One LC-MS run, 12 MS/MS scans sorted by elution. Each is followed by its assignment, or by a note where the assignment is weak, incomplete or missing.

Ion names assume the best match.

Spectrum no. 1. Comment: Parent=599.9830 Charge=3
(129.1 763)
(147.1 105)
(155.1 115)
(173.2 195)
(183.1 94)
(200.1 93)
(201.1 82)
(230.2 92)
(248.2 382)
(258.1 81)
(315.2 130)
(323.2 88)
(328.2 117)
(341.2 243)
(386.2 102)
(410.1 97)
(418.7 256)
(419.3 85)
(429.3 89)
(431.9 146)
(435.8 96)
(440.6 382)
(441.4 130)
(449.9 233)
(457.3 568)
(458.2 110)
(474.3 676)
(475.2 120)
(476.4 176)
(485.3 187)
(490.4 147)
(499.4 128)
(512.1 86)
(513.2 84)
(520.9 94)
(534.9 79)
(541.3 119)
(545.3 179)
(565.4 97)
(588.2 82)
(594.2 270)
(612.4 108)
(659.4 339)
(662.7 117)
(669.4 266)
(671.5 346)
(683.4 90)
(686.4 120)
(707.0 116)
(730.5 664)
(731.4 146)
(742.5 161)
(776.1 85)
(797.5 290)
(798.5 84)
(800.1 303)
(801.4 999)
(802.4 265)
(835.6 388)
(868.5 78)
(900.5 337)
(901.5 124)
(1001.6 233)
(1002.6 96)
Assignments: no ion series assigned
Putative peptide: unidentified

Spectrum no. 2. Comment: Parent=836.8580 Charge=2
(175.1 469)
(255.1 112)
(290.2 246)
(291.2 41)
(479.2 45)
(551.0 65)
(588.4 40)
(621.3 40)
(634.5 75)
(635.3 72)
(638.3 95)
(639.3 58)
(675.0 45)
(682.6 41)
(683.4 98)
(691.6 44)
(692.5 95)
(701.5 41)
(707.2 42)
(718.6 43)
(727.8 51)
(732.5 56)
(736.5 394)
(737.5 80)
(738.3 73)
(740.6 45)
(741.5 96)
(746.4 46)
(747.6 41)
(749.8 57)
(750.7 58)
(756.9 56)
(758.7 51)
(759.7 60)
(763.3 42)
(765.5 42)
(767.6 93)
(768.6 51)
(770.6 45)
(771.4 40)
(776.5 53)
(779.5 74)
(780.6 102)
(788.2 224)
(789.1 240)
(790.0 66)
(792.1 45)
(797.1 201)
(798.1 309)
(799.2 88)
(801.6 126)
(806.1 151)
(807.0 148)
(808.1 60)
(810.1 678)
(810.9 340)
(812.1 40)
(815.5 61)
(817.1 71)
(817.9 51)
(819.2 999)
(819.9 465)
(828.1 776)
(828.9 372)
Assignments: no ion series assigned
Putative peptide: unknown

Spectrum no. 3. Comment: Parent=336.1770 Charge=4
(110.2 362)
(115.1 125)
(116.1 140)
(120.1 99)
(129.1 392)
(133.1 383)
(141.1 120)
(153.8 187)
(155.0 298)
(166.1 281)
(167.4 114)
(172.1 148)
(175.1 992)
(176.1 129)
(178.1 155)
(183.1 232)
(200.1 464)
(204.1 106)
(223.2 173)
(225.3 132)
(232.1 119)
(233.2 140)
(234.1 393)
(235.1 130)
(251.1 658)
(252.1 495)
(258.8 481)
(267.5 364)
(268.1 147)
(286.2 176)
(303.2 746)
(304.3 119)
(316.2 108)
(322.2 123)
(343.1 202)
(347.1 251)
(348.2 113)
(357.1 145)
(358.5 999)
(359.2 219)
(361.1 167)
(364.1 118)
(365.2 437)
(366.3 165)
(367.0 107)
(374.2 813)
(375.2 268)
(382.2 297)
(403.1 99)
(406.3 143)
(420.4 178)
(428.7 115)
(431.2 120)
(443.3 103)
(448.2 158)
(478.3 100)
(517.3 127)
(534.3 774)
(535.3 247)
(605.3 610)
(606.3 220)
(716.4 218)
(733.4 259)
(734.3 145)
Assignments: 175.1 [y1 +R] | 303.2 [y2 +K] | 374.2 [y3 +A] | 534.3 [y4 +C(cam)] | 605.3 [y5 +A] | 733.4 [y6 +Q] | 382.2 [b3 +MLH] | 286.2 [y2-17] | 517.3 [y4-17] | 364.1 [b3-18] | 478.3 [b4-18] | 110.2 [Imm-H] | 375.2 [y3 isotope] | 535.3 [y4 isotope] | 606.3 [y5 isotope] | 734.3 [y6 isotope]
Putative peptide: MLHNLQAC(cam)AKR (firm)

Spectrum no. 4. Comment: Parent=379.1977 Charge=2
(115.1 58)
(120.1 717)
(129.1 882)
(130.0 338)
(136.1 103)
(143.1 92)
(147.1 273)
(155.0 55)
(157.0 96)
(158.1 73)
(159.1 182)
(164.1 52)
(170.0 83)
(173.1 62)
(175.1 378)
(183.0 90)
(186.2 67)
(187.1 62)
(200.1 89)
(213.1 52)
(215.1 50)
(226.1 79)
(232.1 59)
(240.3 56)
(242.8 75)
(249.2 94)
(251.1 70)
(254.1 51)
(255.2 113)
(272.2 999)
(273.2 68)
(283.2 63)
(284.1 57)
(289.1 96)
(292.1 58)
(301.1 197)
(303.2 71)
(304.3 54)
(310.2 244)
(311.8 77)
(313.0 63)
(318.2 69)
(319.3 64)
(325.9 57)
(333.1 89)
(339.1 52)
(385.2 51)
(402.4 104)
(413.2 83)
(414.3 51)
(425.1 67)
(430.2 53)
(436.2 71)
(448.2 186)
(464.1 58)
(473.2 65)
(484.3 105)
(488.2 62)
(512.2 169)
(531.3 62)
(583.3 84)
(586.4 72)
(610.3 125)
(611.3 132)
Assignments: 147.1 [y1 +K] | 310.2 [y2 +Y] | 301.1 [b4] | 448.2 [b5 +F] | 611.3 [b6 +Y] | 283.2 [b4-18] | 430.2 [b5-18] | 583.3 [a6] | 129.1 [b2 or y1-18] | 120.1 [Imm-F] | 136.1 [Imm-Y]
Putative peptide: GATAFYK (tentative)

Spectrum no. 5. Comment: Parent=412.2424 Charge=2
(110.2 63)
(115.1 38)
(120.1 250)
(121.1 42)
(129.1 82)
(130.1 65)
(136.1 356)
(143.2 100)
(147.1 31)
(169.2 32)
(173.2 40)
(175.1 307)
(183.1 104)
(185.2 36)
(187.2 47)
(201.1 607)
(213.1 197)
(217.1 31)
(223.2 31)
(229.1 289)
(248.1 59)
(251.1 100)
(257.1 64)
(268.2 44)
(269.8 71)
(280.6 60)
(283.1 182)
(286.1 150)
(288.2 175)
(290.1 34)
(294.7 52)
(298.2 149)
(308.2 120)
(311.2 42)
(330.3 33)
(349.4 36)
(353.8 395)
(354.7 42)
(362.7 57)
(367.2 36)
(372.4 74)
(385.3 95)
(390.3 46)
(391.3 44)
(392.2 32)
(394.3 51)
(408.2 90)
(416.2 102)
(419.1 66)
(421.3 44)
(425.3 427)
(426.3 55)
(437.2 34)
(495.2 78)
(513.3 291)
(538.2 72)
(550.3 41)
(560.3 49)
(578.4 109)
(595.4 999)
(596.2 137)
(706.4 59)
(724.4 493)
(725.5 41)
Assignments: 175.1 [y1 +R] | 288.2 [y2 +L] | 425.3 [y3 +H] | 595.4 [y5 +GI] | 298.2 [y5^2+] | 724.4 [y6 +E] | 362.7 [y6^2+] | 229.1 [b2 +VE] | 286.1 [b3 +G] | 408.2 [y3-17] | 578.4 [y5-17] | 706.4 [y6-18] | 353.8 [y6-18^2+] | 268.2 [b3-18] | 201.1 [a2] | 110.2 [Imm-H] | 426.3 [y3 isotope] | 596.2 [y5 isotope] | 725.5 [y6 isotope]
Putative peptide: VEGIHLR (good)

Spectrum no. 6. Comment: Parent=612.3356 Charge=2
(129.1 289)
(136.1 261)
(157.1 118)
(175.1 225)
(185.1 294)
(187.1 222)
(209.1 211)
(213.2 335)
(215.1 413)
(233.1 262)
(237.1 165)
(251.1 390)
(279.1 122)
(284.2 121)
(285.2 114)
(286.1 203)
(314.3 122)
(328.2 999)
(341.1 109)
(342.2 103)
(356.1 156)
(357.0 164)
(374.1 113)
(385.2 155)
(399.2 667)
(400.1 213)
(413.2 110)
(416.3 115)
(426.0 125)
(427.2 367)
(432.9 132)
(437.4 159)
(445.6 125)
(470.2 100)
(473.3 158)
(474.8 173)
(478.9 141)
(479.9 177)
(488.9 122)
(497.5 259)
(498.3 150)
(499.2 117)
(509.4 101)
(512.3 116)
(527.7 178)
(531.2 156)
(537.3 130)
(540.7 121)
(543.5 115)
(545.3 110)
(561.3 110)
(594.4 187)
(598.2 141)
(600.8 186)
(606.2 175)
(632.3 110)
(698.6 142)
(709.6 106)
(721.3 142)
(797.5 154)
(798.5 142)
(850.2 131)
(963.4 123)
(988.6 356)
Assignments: no ion series assigned
Putative peptide: unassigned

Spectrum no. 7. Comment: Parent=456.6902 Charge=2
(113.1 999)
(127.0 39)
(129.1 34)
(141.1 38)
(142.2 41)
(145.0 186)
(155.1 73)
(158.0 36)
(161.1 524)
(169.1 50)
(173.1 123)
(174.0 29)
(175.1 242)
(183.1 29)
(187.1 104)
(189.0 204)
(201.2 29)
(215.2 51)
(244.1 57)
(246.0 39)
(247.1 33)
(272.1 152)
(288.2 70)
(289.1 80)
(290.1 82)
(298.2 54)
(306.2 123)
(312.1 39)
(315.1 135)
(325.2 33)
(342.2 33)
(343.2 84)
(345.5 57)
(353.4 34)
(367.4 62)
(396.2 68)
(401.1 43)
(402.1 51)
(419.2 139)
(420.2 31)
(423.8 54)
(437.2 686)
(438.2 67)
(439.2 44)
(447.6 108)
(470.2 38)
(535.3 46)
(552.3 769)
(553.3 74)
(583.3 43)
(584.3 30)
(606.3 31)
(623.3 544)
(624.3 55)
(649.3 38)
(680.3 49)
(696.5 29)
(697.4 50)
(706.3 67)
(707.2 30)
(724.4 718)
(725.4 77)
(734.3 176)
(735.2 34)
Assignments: 175.1 [y1 +R] | 306.2 [y2 +M] | 437.2 [y3 +M] | 552.3 [y4 +D] | 623.3 [y5 +A] | 724.4 [y6 +T] | 189.0 [b2 +GM] | 290.1 [b3 +T] | 288.2 [y2-18] | 289.1 [y2-17] | 419.2 [y3-18] | 535.3 [y4-17] | 606.3 [y5-17] | 706.3 [y6-18] | 272.1 [b3-18] | 343.2 [b4-18] | 161.1 [a2] | 447.6 [precursor-18^2+] | 438.2 [y3 isotope] | 553.3 [y4 isotope] | 624.3 [y5 isotope] | 725.4 [y6 isotope]
Putative peptide: GMTADMMR (firm)

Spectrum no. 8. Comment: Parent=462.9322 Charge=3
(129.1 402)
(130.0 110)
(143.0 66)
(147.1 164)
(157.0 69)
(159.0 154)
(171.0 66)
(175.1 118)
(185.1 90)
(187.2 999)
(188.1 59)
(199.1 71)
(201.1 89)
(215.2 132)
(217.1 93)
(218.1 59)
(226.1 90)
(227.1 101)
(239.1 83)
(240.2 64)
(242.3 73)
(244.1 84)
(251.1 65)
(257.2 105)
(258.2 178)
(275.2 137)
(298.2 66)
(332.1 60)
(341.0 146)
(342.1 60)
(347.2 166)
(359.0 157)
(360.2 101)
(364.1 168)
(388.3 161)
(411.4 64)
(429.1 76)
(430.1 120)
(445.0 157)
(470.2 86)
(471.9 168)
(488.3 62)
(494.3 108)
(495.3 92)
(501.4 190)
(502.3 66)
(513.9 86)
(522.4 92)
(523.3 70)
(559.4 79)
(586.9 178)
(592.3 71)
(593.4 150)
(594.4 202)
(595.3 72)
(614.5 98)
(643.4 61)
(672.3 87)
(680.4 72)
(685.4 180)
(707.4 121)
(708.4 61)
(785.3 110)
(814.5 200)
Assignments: 147.1 [y1 +K] | 275.2 [y2 +Q] | 388.3 [y3 +L] | 501.4 [y4 +L] | 614.5 [y5 +L] | 685.4 [y6 +A] | 814.5 [y7 +E] | 471.9 [y8^2+ +K] | 586.9 [y10^2+ +DD] | 643.4 [y11^2+ +L] | 215.2 [b2 +TL] | 129.1 [y1-18] | 257.2 [y2-18] | 258.2 [y2-17] | 187.2 [a2] | 502.3 [y4 isotope]
Putative peptide: TLDDKEALLLQK (firm)

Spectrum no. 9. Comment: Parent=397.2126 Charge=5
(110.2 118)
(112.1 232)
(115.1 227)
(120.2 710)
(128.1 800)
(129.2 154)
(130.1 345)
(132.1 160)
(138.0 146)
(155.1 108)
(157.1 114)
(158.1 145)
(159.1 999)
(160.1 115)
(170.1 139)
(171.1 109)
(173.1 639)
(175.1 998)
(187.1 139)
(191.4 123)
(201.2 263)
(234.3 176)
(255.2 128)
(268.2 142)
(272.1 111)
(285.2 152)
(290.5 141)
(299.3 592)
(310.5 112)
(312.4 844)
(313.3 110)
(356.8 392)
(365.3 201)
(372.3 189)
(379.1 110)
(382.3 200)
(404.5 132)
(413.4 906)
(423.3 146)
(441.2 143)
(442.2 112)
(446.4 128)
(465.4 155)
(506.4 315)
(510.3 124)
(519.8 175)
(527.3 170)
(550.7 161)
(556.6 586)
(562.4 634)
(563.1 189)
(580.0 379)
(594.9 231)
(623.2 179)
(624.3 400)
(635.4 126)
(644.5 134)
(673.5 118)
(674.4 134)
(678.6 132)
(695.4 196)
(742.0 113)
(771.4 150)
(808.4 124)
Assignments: 175.1 [y1 +R] | 312.4 [y2 +H] | 441.2 [y3 +E] | 299.3 [y4^2+ +R] | 356.8 [y5^2+ +D] | 506.4 [y7^2+ +WL] | 580.0 [y8^2+ +F] | 644.5 [y9^2+ +E] | 562.4 [y12^3+ +QRI] | 201.2 [b2 +VT] | 771.4 [b12^2+] | 423.3 [y3-18] | 808.4 [y6-17] | 173.1 [a2] | 695.4 [b6 or y5-17] | 110.2 [Imm-H] | 120.2 [Imm-F] | 159.1 [Imm-W]
Putative peptide: VTPQRIEFWLDREHR (firm)

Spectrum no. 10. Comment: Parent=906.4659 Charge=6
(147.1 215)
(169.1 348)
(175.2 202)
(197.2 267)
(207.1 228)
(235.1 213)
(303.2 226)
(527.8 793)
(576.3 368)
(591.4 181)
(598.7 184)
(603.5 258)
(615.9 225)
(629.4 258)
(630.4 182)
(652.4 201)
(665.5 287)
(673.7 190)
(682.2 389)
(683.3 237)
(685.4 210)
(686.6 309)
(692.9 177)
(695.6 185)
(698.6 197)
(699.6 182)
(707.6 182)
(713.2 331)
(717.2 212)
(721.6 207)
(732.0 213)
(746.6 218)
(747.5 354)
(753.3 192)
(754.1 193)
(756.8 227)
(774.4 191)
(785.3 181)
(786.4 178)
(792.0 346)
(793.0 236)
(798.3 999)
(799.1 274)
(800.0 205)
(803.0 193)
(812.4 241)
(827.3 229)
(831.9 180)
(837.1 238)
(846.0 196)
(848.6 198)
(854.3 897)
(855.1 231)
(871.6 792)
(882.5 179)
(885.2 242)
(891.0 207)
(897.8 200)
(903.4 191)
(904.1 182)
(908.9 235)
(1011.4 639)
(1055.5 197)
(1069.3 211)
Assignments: no ion series assigned
Putative peptide: unidentified

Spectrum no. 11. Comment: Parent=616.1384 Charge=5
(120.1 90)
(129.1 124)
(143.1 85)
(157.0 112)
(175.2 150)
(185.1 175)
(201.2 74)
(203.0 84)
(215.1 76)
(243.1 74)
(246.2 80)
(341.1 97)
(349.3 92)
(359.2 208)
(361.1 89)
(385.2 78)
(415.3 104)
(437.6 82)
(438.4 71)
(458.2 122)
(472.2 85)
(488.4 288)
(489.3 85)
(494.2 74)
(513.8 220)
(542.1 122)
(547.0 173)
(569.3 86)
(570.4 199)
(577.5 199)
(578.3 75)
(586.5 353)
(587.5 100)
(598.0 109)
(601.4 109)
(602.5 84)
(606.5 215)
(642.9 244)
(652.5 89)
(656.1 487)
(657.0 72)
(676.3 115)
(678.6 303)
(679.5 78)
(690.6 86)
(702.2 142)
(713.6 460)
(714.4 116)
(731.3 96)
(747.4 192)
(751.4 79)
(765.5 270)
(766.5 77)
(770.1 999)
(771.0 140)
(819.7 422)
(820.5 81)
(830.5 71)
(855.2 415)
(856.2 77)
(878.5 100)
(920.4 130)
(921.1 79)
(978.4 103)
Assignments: 175.2 [y1 +R] | 570.4 [y6] | 656.1 [y13^2+] | 713.6 [b11^2+] | 819.7 [b13^2+ +LV] | 157.0 [y1-18] | 215.1 [y2-17] | 770.1 [y15^2+ or b12^2+]
Putative peptide: QWWPINMAELRLVQRQISSGIGALPGR (speculative)

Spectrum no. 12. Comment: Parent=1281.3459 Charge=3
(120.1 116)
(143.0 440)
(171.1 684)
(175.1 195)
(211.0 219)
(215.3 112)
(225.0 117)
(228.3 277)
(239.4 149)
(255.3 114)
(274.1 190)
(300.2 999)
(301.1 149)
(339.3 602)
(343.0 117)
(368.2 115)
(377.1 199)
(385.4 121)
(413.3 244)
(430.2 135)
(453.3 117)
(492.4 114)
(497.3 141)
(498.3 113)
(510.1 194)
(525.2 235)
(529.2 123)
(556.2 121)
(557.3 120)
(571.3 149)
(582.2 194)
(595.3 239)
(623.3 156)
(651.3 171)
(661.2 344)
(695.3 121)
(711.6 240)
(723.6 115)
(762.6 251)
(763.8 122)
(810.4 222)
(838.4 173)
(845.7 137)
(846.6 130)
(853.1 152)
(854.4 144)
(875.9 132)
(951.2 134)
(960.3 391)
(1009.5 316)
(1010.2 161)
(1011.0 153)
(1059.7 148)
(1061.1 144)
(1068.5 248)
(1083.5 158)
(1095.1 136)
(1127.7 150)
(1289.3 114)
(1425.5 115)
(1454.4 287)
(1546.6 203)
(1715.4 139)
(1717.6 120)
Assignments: 175.1 [y1 +R] | 274.1 [y2 +V] | 430.2 [y4 +GV] | 661.2 [y12^2+] | 960.3 [y18^2+] | 1009.5 [y19^2+ +V] | 1546.6 [y30^2+] | 1715.4 [y33^2+ +PLQ] | 171.1 [b2 +GI] | 300.2 [b3 +E] | 413.3 [b4 +L] | 510.1 [b5 +P] | 623.3 [b6 +L] | 951.2 [y18-18^2+] | 143.0 [a2] | 595.3 [a6] | 120.1 [Imm-F]
Putative peptide: GIELPLQWGSGTSLTNAVVNNGLVTSGTFNRVEGVVR (good)

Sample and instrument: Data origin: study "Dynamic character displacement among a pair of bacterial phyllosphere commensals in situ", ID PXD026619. Species listed for the study: Rhizobium sp. Leaf68 and Sphingomonas sp. Leaf257. Protein cleavage by trypsin. Note that the data were acquired on Orbitrap Fusion with HCD fragmentation. Low-resolution MS/MS; allow 0.5 m/z on fragment masses.